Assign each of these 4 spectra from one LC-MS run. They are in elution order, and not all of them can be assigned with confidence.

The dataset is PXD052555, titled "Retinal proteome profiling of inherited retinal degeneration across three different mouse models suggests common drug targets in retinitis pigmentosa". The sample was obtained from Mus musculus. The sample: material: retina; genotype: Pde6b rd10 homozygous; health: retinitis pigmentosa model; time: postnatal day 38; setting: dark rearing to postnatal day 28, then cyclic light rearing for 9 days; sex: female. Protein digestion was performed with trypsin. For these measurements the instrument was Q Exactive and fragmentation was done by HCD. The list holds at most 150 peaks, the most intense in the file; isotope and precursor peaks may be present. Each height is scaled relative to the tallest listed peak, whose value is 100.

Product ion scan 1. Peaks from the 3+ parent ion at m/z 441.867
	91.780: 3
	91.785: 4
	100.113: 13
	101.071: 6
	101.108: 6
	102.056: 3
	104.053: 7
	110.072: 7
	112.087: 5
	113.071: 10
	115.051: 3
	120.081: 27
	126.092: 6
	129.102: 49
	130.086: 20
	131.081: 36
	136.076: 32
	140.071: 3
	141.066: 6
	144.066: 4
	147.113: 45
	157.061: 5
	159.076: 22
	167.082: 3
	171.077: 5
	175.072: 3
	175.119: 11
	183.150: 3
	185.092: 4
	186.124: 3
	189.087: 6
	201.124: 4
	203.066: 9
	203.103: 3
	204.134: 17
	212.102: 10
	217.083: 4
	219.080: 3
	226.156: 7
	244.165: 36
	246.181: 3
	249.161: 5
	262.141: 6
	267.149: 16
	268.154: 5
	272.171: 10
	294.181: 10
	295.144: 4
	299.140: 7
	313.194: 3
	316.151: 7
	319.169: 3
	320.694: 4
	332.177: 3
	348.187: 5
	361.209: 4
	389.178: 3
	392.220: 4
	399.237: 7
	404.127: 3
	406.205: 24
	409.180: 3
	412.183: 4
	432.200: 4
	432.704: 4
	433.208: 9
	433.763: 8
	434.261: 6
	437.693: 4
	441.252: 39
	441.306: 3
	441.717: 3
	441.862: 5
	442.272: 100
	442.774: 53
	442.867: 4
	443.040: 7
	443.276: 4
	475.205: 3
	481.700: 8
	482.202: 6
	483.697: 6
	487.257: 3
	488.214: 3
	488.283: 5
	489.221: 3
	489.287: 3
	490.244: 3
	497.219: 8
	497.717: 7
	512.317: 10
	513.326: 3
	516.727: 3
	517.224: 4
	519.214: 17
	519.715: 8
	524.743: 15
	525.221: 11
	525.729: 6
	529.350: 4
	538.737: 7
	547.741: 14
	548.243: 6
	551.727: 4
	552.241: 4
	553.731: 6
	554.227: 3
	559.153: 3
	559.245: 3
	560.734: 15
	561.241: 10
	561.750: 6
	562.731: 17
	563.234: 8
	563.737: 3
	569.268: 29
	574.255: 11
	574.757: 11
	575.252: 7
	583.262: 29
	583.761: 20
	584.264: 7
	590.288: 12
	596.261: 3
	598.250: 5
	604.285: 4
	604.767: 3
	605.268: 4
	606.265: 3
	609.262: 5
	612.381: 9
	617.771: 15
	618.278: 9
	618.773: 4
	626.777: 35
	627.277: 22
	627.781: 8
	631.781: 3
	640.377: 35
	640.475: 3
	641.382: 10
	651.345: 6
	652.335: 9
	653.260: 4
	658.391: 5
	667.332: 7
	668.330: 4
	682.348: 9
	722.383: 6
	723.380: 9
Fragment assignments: 147.113 is y1 +K; 204.134 is y2 +G; 497.219 is y10²⁺; 547.741 is y11²⁺ +T; 583.262 is y12²⁺ +A; 389.178 is y12³⁺; 626.777 is y13²⁺ +S; 159.076 is b2 +AS; 129.102 is y1-H2O; 130.086 is y1-NH3; 186.124 is y2-H2O; 437.693 is y9-H2O²⁺; 488.214 is y10-H2O²⁺; 538.737 is y11-H2O²⁺; 574.255 is y12-H2O²⁺; 617.771 is y13-H2O²⁺; 141.066 is b2-H2O; 212.102 is b3-H2O; 131.081 is a2; 441.862 is prec³⁺; 101.108 is imm K; 497.717 is y10²⁺ isotope; 548.243 is y11²⁺ isotope; 574.757 is y12-H2O²⁺ isotope; 583.761 is y12²⁺ isotope; 584.264 is y12²⁺ 2nd isotope; 618.278 is y13-H2O²⁺ isotope; 627.277 is y13²⁺ isotope; 627.781 is y13²⁺ 2nd isotope
Peptide call: ASATTAVNPGPDGK with a calcium ion in place of two protons (+37.947 Da); the site is not settled
Conf.: 40%
Also possible: none of these, 60%
Observed mass: 1322.579 Da

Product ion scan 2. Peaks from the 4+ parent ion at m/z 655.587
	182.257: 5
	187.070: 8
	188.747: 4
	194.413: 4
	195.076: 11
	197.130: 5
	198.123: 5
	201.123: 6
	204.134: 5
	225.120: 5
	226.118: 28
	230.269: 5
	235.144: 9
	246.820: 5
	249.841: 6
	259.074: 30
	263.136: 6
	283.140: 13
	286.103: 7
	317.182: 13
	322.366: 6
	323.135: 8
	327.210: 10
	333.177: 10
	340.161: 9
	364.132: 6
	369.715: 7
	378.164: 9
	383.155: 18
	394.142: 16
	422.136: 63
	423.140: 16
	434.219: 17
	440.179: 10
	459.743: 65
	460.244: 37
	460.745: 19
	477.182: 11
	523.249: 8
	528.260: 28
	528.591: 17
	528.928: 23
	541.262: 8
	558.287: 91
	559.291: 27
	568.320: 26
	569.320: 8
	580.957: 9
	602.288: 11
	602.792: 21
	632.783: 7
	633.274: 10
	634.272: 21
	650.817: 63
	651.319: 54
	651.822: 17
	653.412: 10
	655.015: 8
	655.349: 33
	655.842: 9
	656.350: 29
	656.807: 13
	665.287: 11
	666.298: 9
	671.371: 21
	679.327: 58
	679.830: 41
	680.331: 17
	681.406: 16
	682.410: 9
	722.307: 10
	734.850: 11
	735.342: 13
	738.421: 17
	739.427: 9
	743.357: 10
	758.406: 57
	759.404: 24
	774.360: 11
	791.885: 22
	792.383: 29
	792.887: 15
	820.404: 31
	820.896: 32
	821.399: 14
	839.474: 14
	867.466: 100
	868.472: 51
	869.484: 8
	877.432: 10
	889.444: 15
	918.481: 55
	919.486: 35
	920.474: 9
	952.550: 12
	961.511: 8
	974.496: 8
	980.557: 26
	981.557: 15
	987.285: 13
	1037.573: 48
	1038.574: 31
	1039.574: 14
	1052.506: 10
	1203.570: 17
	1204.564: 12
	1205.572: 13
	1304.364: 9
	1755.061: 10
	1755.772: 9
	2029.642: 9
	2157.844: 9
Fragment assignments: 204.134 is y2 +GK; 317.182 is y3 +P[Oxidation]; 918.481 is y9; 459.743 is y9²⁺; 1203.570 is y12 +P[Oxidation]GD; 602.288 is y12²⁺; 650.817 is y13²⁺ +P; 434.219 is y13³⁺; 679.327 is y14²⁺ +G; 743.357 is y15²⁺ +Q; 791.885 is y16²⁺ +P; 528.260 is y16³⁺; 820.404 is y17²⁺ +G; 327.210 is b3 +RGL; 568.320 is b6 +P[Oxidation]GA; 681.406 is b7 +L; 738.421 is b8 +G; 369.715 is b8²⁺; 867.466 is b9 +E; 980.557 is b10 +I; 1037.573 is b11 +G; 734.850 is y15-NH3²⁺; 653.412 is a7; 839.474 is a9; 952.550 is a10; 187.070 is int GE; 198.123 is int PQ-CO; 226.118 is int PQ; 283.140 is int GPQ; 286.103 is int P[Oxidation]GD; 340.161 is int GPQG; 383.155 is int PP[Oxidation]GD; 541.262 is int P[Oxidation]GALGE; 460.244 is y9²⁺ isotope; 460.745 is y9²⁺ 2nd isotope; 528.591 is y16³⁺ isotope; 528.928 is y16³⁺ 2nd isotope; 569.320 is b6 isotope; 651.319 is y13²⁺ isotope; 651.822 is y13²⁺ 2nd isotope; 679.830 is y14²⁺ isotope; 680.331 is y14²⁺ 2nd isotope; 682.410 is b7 isotope; 739.427 is b8 isotope; 792.383 is y16²⁺ isotope; 792.887 is y16²⁺ 2nd isotope; 868.472 is b9 isotope; 919.486 is y9 isotope; 981.557 is b10 isotope; 1038.574 is b11 isotope; 1039.574 is b11 2nd isotope; 1204.564 is y12 isotope; 1205.572 is y12 2nd isotope
Peptide call: RGLP[Oxidation]GALGEIGPQGPP[Oxidation]GDP[Oxidation]GFRGAP[Oxidation]GK
Conf.: 70%
Also possible: none of these, 30%
Observed mass: 2618.319 Da

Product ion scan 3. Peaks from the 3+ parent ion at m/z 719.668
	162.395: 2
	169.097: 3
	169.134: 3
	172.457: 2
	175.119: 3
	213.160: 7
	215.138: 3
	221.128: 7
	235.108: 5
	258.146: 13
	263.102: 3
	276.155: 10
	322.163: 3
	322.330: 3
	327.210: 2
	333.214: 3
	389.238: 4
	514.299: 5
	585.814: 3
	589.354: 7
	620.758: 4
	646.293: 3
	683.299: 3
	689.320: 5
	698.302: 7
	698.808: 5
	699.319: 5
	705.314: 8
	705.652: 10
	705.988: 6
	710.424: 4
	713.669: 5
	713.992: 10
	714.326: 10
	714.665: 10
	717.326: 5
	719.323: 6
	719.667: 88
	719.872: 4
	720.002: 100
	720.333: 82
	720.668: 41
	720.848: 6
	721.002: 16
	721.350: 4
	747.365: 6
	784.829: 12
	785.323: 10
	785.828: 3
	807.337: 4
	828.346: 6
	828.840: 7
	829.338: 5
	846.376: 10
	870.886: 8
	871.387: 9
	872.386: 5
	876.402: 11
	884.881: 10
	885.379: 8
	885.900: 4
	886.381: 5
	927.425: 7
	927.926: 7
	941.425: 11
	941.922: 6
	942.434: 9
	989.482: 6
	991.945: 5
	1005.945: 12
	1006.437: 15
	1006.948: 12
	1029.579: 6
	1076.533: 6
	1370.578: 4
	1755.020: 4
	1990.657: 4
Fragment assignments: 276.155 is y2 +EK; 389.238 is y3 +L; 589.354 is y5 +SL; 646.293 is b5; 717.326 is b6 +A; 846.376 is b7 +E; 784.829 is b13²⁺; 828.346 is b14²⁺ +S; 884.881 is b15²⁺ +L; 941.425 is b16²⁺ +L; 1005.945 is b17²⁺ +E; 258.146 is y2-H2O; 991.945 is y17-H2O²⁺; 699.319 is b6-H2O; 713.669 is prec-H2O³⁺; 713.992 is prec-NH3³⁺; 719.667 is prec³⁺; 215.138 is int LT; 714.326 is prec-NH3³⁺ isotope; 714.665 is prec-NH3³⁺ 2nd isotope; 720.002 is prec³⁺ isotope; 720.333 is prec³⁺ 2nd isotope; 720.668 is prec³⁺ 3rd isotope; 885.379 is b15²⁺ isotope; 941.922 is b16²⁺ isotope
Peptide call: RC[Carbamidomethyl]ELSAEC[Carbamidomethyl]PNLTDSLLEK + a sodium ion in place of a proton (+21.982 Da) (site open)
Conf.: 40%
Also possible: none of these, 60%
Observed mass: 2155.982 Da

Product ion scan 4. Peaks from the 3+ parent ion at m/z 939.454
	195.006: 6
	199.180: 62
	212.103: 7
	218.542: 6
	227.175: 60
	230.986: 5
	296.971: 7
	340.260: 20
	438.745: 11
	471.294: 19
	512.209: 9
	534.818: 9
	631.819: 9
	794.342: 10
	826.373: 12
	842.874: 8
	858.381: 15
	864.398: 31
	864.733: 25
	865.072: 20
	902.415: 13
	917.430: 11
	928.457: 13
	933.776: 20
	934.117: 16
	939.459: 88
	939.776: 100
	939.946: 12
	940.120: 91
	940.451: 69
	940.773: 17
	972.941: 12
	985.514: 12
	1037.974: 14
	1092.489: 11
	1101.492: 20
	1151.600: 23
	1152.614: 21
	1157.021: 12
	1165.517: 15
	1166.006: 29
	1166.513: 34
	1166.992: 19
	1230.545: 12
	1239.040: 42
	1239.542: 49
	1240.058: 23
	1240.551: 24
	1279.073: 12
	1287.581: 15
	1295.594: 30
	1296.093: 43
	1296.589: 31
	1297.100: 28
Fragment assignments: 471.294 is y4; 985.514 is y9; 1165.517 is y20²⁺; 1239.040 is y21²⁺ +F; 826.373 is y21³⁺; 1295.594 is y22²⁺ +I; 227.175 is b2 +II; 340.260 is b3 +I; 1279.073 is b22²⁺; 1092.489 is y19-NH3²⁺; 1230.545 is y21-NH3²⁺; 199.180 is a2; 933.776 is prec-NH3³⁺; 939.459 is prec³⁺; 212.103 is int PN; 934.117 is prec-NH3³⁺ isotope; 1239.542 is y21²⁺ isotope; 1296.093 is y22²⁺ isotope; 1296.589 is y22²⁺ 2nd isotope; 1297.100 is y22²⁺ 3rd isotope
Peptide call: IIIFEQENFQGHSHELSGPC[Carbamidomethyl]PNLK + a sodium ion in place of a proton (+21.982 Da) (site open)
Conf.: 40%
Also possible: none of these, 60%
Observed mass: 2815.340 Da